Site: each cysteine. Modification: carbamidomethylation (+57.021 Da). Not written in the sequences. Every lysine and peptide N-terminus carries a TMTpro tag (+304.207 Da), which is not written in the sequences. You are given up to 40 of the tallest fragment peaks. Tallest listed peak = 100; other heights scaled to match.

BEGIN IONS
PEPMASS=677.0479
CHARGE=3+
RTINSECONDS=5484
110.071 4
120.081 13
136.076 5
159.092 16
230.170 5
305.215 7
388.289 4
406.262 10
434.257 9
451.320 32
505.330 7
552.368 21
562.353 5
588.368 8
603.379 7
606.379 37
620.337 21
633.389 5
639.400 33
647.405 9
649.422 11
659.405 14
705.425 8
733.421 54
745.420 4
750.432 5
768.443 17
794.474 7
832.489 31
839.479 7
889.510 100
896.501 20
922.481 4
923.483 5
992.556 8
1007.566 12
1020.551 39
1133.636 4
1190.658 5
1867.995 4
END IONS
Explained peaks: y1 +K at 451.32, y2 +T at 552.37, y3 +S at 639.40, y4 +E at 768.44, y5 +A at 839.48, y6 +G at 896.50, b1 +E at 434.26, b2 +W at 620.34, b3 +L at 733.42, b4 +V at 832.49, b5 +G at 889.51, b6 +M at 1020.55, b7 +L at 1133.64, b8 +G at 1190.66, y4-H2O at 750.43, y7-NH3 at 992.56, a1 at 406.26, a3 at 705.43, Imm-W at 159.09, tag ion at 305.22
Best candidate: EWLVGMLGAESTK - 0.99
Monoisotopic mass: 2028.1211 Da; Mass error: +0.4 ppm; Matched intensity: 73%; Backbone bonds with an ion: 12 of 12; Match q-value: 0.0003; Organism: Rattus norvegicus; Observed mass: 2028.122 Da; Order not fixed by the main ion series: none

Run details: Sample species: Rattus norvegicus. Sample conditions: material: hippocampus; time: aged (70 weeks old at start); tmt mix: ethanol gavage and water gavage rats; fraction: 15. The protease here was trypsin. Which instrument? Q Exactive HF.